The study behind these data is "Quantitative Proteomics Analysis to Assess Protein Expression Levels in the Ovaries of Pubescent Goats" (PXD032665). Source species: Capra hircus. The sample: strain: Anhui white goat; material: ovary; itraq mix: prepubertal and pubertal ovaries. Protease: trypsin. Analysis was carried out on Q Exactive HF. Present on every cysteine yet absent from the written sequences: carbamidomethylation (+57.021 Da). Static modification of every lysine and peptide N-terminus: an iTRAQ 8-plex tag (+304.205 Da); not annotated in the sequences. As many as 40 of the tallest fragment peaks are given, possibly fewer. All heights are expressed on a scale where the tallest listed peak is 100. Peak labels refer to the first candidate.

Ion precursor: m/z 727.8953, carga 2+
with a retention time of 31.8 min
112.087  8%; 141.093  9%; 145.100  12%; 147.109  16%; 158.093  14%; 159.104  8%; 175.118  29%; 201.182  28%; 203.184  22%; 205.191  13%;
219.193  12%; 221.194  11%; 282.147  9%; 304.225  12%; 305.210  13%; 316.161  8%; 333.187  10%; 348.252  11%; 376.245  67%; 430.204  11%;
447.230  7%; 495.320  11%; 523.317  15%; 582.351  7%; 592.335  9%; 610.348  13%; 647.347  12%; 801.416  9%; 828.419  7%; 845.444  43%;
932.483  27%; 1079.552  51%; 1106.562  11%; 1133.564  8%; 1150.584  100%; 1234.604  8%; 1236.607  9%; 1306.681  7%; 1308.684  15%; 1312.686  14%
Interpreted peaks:
112.087: immonium R-NH3
158.093: y(1)-NH3
175.118: y(1)
305.210: intact tag
316.161: y(3)-NH3
333.187: y(3)
348.252: a(1)
376.245: b(1)
430.204: y(4)-NH3
447.230: y(4)
495.320: a(2)
523.317: b(2)
582.351: a(3)
592.335: b(3)-H2O
610.348: b(3)
647.347: y(6)
828.419: y(8)-NH3
845.444: y(8)
932.483: y(9)
1079.552: y(10)
Ranking:
1. AFSPTTVNTGR (near certain, 99%)
Molecular formula: C56[13C]7H103N18[15N]O20 | Intensity explained: 53% | Residues the ladder does not order: P4-T5, T6-V7, T9-G10